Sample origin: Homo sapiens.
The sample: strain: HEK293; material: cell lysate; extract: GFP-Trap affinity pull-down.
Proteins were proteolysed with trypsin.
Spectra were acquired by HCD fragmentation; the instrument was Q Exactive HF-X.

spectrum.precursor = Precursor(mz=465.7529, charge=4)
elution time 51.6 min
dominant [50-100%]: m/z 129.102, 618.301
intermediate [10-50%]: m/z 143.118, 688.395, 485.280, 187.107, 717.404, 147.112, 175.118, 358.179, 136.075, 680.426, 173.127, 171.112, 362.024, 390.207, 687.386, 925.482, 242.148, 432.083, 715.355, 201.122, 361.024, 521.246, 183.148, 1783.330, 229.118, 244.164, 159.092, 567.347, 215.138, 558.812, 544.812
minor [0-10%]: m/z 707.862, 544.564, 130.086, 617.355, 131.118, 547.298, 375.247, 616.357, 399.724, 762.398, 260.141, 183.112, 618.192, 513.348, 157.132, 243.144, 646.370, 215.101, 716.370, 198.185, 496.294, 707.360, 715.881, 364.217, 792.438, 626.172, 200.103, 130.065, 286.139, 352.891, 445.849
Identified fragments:
175.118  y(1) +R
496.294  y(4) +LHA
715.881  y(12)²⁺
171.112  b(2) +AV
707.360  y(12)-NH3²⁺
143.118  a(2)
707.862  y(12)-NH3²⁺ M+1
Peptide call: AVMKQVEEALHQLHAR (90%)
Precursor mass error: -0.6 ppm | Cleavages seen: 4 of 15 | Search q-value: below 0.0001 | Protein match: 26S proteasome non-ATPase regulatory subunit 9 (PSMD9, O00233) | Species: Homo sapiens | Neutral mass: 1858.982 Da | Order not shown by the fragments: A1-V2, M3-K4, Q5-Q12, L13-A15